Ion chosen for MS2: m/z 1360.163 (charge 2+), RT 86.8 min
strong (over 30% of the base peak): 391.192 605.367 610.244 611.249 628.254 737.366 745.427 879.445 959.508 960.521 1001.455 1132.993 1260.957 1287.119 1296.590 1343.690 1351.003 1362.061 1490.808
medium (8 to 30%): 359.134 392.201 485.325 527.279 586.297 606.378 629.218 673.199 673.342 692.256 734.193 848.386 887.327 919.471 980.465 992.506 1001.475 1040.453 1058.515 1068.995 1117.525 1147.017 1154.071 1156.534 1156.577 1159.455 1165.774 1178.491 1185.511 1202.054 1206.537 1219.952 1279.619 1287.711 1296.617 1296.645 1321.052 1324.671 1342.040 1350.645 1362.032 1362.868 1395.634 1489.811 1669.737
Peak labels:
605.367	y_5
959.508	y_8 +PEQ
628.254	b_7
1001.455	b_10 +PYI
1324.671	y_12-NH3
1287.119	y_23-H2O++
610.244	b_7-H2O
Shortlist:
1. GAGPESEPYIFQ(deam)TPEGVPEQPTFLK: 20%
2. GAGPESEPYIFQTPEGVPEQPTFLK isolated at M+1: 20%
3. other: 60%

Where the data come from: Sampled organism(s): Homo sapiens. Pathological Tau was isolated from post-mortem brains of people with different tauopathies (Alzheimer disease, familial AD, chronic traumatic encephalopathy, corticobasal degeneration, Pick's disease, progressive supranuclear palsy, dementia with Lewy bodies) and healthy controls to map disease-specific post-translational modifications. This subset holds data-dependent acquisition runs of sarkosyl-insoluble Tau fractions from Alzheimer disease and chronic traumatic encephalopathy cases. Sample conditions: material: cerebral cortex; clinical group: chronic traumatic encephalopathy; extract: sarkosyl-insoluble fraction. Digestion enzyme: trypsin. The instrument used was timsTOF Pro.